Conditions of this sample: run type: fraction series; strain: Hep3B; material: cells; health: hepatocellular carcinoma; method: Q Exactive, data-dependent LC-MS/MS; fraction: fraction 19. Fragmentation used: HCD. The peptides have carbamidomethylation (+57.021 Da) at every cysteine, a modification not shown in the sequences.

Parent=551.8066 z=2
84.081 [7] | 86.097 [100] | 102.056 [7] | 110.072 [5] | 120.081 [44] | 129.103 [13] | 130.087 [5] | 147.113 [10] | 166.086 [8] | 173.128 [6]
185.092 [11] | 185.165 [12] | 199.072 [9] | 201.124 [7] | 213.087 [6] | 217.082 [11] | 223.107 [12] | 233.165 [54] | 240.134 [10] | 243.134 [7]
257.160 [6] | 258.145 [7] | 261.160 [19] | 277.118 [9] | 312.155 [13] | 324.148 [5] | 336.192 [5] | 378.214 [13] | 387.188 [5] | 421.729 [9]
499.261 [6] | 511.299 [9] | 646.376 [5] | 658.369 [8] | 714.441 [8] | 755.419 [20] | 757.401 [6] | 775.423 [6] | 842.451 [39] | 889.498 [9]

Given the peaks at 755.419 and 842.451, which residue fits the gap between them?
The separation is 87.032, consistent with serine (S) at residue mass 87.032.

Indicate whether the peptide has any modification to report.
No, there is none to report.

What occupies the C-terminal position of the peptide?
K, that is, lysine.

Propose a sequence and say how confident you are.
1. FISPFGHGLK	99%

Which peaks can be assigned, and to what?
84.081: imm(K-NH3), 86.097: imm(L/I), 110.072: imm(H), 120.081: imm(F), 129.103: y1-H2O, 130.087: y1-NH3, 147.113: y1, 173.128: int. IS-CO, 185.092: int. SP, 201.124: int. IS, 233.165: a2, 261.160: b2, 378.214: y7^2, 421.729: y8^2, 511.299: y5, 658.369: y6, 755.419: y7, 842.451: y8

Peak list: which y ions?
y1, y5, y6, y7 and y8.

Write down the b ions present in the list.
b2.